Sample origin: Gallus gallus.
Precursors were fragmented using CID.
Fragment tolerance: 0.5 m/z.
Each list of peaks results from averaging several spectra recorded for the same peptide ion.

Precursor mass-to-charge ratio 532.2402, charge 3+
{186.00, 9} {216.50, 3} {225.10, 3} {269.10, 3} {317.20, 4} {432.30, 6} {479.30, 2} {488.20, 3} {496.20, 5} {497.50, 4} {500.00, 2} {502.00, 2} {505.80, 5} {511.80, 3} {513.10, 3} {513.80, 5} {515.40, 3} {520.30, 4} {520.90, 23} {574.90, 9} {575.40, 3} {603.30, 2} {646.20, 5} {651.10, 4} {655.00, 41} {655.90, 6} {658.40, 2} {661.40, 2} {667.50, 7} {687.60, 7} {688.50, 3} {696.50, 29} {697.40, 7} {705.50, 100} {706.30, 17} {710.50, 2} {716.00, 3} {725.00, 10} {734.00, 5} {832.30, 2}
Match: GKTC(+57.02)GVC(+57.02)GNNDREK
Reliability: 99%
Alternative assignments: none
Mods: carbamidomethylation on C4 and carbamidomethylation on C7; Chemical formula: C60H103N23O24S2; Monoisotopic mass: 1593.6988 Da; Backbone bonds with an ion: 8 of 13; From protein: Vitellogenin-1 (VTG1, P87498); Location: 1775-1788; Protein's organism: Gallus gallus; Order not fixed by the main ion series: G1-K2, G5-V6, G8-N9, N10-D11, R12-E13
Fragment ions:
432.30: y3
661.40: y5
832.30: y7
574.90: y10^2+
655.00: y11^2+
705.50: y12^2+
186.00: b2
603.30: b6
725.00: b13^2+
696.50: y12-18^2+